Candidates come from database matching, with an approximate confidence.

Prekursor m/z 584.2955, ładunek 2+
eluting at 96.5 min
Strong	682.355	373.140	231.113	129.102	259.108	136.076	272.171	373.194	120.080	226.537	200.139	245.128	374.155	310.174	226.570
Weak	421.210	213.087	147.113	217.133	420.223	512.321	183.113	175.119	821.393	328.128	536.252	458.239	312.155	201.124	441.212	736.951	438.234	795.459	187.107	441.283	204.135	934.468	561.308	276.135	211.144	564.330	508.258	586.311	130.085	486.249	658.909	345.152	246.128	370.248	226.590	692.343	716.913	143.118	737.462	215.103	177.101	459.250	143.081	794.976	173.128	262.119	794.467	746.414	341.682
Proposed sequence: [Gln->pyro-Glu]-QFNIPFQYK
Match probability: 98%
Next best: none close
Molecular formula: C58H78N12O14
Calculated monoisotopic mass: 1166.5760 Da
Explained intensity: 42%
Backbone bonds with an ion: 5 of 8
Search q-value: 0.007
Protein match: Peptidase family protein (Ferpe_1344, H9UD28)
Location: 270-278
Residues the ladder does not order: Q1-F2, N3-I4, P5-F6
Fragment annotation: 120.080 -> imm(F) | 129.102 -> y1-H2O | 130.085 -> y1-NH3 | 136.076 -> imm(Y) | 147.113 -> y1 | 231.113 -> a2 | 259.108 -> b2 | 310.174 -> y2 | 341.682 -> y5^2+ | 345.152 -> a3 | 420.223 -> y3-H2O | 421.210 -> y3-NH3 | 438.234 -> y3 | 536.252 -> PFQY internal | 682.355 -> y5

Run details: Organism: Fervidobacterium pennivorans DSM 9078. The study asks which enzymes the thermophilic anaerobe Fervidobacterium pennivorans DSM 9078 uses to degrade chicken feather keratin. Cells were grown with feather or glucose as the sole carbon source, and both the cellular proteome and the exoproteome were analysed by label-free shotgun proteomics. The digest was prepared with trypsin. The mass spectrometer was Orbitrap Exploris 480.